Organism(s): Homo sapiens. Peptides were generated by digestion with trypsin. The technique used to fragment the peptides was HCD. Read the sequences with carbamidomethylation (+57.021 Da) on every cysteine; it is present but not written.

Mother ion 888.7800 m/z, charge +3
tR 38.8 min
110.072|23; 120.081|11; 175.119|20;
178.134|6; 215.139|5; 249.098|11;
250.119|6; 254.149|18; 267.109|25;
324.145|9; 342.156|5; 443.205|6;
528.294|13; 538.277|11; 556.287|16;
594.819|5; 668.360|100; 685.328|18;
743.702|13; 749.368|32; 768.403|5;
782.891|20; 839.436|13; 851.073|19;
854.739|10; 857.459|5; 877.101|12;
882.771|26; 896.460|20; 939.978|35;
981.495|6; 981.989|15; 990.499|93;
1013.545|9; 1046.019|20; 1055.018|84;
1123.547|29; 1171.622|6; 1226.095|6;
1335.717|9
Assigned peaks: 110.072 imm H; 120.081 imm F; 175.119 y(1); 215.139 b(2); 249.098 internal HE-H2O; 254.149 b(3)-H2O; 267.109 internal HE; 342.156 internal GFH; 443.205 internal TGFH; 528.294 a(5); 538.277 b(5)-H2O; 556.287 b(5); 594.819 y(12) 2+; 668.360 y(13) 2+; 685.328 b(6); 782.891 y(15) 2+; 839.436 y(16) 2+; 857.459 y(8)-NH3; 882.771 prec-H2O 3+; 896.460 y(17) 2+; 939.978 y(18) 2+; 981.495 y(19)-H2O 2+; 981.989 y(19)-NH3 2+; 990.499 y(19) 2+; 1013.545 y(10)-NH3; 1046.019 y(20)-H2O 2+; 1055.018 y(20) 2+; 1123.547 y(21) 2+; 1171.622 y(12)-NH3; 1335.717 y(13)
ID: LTGFHETSNINDFSAGVANRSASIR
Match probability: 90%
Modified residues: none
From protein: Glutamine synthetase (GLUL, P15104)
Location: 300-324
Taxon: Homo sapiens
Order taken from the database: L1-T2, G3-F4, N11-D12, S14-I24